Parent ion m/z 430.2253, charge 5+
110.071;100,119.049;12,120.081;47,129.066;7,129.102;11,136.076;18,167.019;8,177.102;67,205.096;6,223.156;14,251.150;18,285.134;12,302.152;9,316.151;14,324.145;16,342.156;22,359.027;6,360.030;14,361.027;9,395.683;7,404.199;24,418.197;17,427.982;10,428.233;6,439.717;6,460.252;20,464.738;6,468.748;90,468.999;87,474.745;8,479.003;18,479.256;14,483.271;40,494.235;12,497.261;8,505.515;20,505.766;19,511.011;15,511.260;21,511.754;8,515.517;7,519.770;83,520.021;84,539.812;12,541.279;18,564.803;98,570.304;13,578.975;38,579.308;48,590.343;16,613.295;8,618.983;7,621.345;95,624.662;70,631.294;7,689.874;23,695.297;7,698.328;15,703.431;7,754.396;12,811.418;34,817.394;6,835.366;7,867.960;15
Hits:
* AGFHLNEHLYNMIIRRY | 99%
Monoisotopic mass: 2146.0894 Da
Share of listed intensity explained: 54%
Backbone bonds with an ion: 9 of 16
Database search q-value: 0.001
From protein: Calpain small subunit 1 (CAPNS1, P04632)
Taxon: Homo sapiens
Measured neutral mass: 2146.090 Da
Residues the ladder does not order: A1-G2, N11-Y17
Fragment matches:
* 110.071 = immonium H
* 120.081 = immonium F
* 129.066 = b2
* 136.076 = immonium Y
* 177.102 = GF-CO internal
* 205.096 = GF internal
* 223.156 = HL-CO internal
* 251.150 = HL internal
* 285.134 = FH internal
* 342.156 = GFH internal
* 460.252 = y10+++
* 483.271 = y7++
* 494.235 = HLNE internal
* 541.279 = y12+++
* 564.803 = y8++
* 578.975 = y13+++
* 579.308 = y13+++ iso1
* 590.343 = y4-NH3
* 621.345 = y9++
* 624.662 = y14+++
* 689.874 = y10++
* 703.431 = y5-NH3
* 754.396 = y11++
* 811.418 = y12++
* 867.960 = y13++

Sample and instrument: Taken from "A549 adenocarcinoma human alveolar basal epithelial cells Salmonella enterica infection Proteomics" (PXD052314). Species in the dataset: Escherichia coli and Homo sapiens. Conditions of this sample: strain: A549; material: cells. Enzyme field: none; sample not digested. MS/MS on Orbitrap Exploris 480, fragmentation by HCD.